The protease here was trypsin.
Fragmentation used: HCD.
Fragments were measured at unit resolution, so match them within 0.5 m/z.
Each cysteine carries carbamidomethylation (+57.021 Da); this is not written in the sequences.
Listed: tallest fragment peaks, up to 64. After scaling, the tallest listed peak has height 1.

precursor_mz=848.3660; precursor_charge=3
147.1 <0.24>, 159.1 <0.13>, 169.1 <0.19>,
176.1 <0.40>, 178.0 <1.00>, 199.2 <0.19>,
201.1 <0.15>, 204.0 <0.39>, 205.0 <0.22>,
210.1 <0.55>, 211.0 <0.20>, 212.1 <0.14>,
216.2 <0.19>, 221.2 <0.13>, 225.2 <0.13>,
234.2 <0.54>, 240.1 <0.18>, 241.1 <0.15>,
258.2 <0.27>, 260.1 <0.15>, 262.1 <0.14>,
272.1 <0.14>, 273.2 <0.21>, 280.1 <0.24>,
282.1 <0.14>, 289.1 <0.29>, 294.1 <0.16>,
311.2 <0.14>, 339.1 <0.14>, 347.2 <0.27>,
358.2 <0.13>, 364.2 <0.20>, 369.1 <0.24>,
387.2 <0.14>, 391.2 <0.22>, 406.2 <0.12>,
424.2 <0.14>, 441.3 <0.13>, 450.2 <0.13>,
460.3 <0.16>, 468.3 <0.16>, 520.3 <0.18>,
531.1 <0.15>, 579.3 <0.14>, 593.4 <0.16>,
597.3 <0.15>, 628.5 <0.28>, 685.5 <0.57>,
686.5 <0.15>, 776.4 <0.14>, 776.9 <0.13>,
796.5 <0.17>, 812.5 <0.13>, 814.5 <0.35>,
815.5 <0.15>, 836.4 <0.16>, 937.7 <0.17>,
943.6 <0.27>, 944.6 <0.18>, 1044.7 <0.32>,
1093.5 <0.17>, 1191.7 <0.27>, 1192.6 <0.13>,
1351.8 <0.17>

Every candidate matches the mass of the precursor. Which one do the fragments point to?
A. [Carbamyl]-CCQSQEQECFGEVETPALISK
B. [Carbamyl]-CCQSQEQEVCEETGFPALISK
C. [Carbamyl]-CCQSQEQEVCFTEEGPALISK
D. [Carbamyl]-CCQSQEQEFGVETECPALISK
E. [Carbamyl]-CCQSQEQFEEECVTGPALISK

Pick C, [Carbamyl]-CCQSQEQEVCFTEEGPALISK.

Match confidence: fairly confident
Peak identities:
| m/z | ion |
|---|---|
| 147.1 | y(1) |
| 234.2 | y(2) |
| 347.2 | y(3) |
| 460.3 | y(4) |
| 628.5 | y(6) |
| 685.5 | y(7) |
| 814.5 | y(8) |
| 943.6 | y(9) |
| 1044.7 | y(10) |
| 1191.7 | y(11) |
| 1351.8 | y(12) |
| 204.0 | b(1) |
| 364.2 | b(2) |
| 579.3 | b(4) |
| 836.4 | b(6) |
| 1093.5 | b(8) |
| 216.2 | y(2)-18 |
| 176.1 | a(1) |
| 686.5 | y(7) iso1 |
| 815.5 | y(8) iso1 |
| 944.6 | y(9) iso1 |
| 1192.6 | y(11) iso1 |